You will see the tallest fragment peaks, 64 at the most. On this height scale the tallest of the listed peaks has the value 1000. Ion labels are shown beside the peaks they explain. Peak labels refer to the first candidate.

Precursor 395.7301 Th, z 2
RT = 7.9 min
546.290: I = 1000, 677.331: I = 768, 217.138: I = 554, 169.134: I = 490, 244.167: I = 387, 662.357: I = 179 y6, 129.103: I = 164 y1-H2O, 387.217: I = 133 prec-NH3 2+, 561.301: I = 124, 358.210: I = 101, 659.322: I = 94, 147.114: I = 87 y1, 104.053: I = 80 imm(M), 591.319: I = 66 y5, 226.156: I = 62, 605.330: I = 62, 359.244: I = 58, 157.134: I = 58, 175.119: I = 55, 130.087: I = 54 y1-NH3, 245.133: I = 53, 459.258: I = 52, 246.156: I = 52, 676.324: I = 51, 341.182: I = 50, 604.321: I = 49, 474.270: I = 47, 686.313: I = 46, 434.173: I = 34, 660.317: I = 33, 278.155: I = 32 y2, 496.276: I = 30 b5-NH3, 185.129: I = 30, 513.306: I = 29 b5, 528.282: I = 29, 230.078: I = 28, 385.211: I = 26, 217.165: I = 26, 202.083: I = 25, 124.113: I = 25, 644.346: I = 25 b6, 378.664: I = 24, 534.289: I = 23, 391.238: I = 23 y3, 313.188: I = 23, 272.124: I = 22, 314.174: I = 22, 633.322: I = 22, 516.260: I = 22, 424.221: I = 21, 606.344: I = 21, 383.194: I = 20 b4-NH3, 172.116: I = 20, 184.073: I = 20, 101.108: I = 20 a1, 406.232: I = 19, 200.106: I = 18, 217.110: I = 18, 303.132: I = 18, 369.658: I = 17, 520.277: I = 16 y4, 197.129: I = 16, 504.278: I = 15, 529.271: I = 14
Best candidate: KAAELMK
Assignment confidence: very likely
Modified residues: none
Monoisotopic mass: 789.4419 Da
Cleavages seen: 6 of 6
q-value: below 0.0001
Source protein: Acetolactate synthase (ilvB, Q6LZH8)
Taxon: Methanococcus maripaludis
Order not shown by the fragments: none
Another precursor seems to contribute: NDSDLAR (2+, m/z 395.69): y1 175.119, b2 230.078, y2 246.156, y3 359.244, y4 474.270, y5 561.301, y6 676.324

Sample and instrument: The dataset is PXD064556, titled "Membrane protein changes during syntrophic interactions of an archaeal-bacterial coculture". Organisms in this study: Nitratidesulfovibrio vulgaris str. Hildenborough and Methanococcus maripaludis S2. Protein digestion was performed with trypsin. Acquisition: HCD on Orbitrap Exploris 480.